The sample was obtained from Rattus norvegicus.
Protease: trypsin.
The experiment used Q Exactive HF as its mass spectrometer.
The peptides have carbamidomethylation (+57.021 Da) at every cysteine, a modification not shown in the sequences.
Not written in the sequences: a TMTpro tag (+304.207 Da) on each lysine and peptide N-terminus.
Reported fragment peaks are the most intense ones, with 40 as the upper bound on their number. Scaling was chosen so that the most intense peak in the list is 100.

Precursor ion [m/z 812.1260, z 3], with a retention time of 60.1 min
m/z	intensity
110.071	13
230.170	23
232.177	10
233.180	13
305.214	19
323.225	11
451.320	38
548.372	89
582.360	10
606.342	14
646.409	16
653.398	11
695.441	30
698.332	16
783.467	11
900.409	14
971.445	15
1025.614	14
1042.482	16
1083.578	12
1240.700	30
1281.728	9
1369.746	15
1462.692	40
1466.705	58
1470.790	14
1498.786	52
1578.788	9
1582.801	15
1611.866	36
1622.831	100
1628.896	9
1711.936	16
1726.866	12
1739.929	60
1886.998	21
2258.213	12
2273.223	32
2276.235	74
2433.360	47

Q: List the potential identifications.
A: SVDKSDEELQFPK
Chance of being right: 0.99
Lower-ranked matches: none

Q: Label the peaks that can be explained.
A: 305.214 [tag ion] | 451.320 [y1] | 548.372 [y2] | 606.342 [b3] | 695.441 [y3] | 1240.700 [b6] | 1369.746 [b7] | 1470.790 [a8] | 1498.786 [b8] | 1611.866 [b9] | 1711.936 [a10] | 1739.929 [b10] | 1886.998 [b11]
Likely interfering peptide: YDDMAAAMK [z=2] - 582.360 [y2] | 653.398 [y3] | 698.332 [b3] | 900.409 [b5] | 971.445 [b6] | 1042.482 [b7]